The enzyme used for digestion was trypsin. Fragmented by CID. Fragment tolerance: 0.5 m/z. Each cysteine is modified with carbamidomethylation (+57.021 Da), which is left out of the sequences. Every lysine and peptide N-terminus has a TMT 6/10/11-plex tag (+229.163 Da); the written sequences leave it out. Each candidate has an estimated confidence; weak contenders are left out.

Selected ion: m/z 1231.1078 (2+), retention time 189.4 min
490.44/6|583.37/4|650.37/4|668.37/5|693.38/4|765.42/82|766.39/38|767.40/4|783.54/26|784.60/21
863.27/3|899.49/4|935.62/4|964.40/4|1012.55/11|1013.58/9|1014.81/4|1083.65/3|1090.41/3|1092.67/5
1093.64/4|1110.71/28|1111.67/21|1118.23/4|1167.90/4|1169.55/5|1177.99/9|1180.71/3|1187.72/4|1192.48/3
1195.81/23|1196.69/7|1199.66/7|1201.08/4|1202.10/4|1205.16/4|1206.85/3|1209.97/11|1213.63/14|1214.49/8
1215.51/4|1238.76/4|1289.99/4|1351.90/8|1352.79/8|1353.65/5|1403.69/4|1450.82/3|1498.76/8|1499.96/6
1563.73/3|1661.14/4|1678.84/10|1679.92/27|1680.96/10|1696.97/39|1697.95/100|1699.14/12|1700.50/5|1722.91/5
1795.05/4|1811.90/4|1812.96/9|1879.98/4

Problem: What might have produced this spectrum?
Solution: LFCDPTFLPENDSLFFNR (almost certain)

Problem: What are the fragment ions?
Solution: 490.44 [b2]; 583.37 [y4]; 650.37 [b3]; 765.42 [b4]; 766.39 [b4 13C]; 783.54 [y6]; 935.62 [a6]; 1012.55 [y8]; 1013.58 [y8 13C]; 1092.67 [b7-H2O]; 1110.71 [b7]; 1111.67 [b7 13C]; 1195.81 [a8]; 1238.76 [y10]; 1351.90 [y11]; 1352.79 [y11 13C]; 1498.76 [y12]; 1499.96 [y12 13C]; 1563.73 [b11]; 1678.84 [b12]; 1679.92 [y14-NH3]; 1680.96 [y14-NH3 13C]; 1696.97 [y14]; 1811.90 [y15]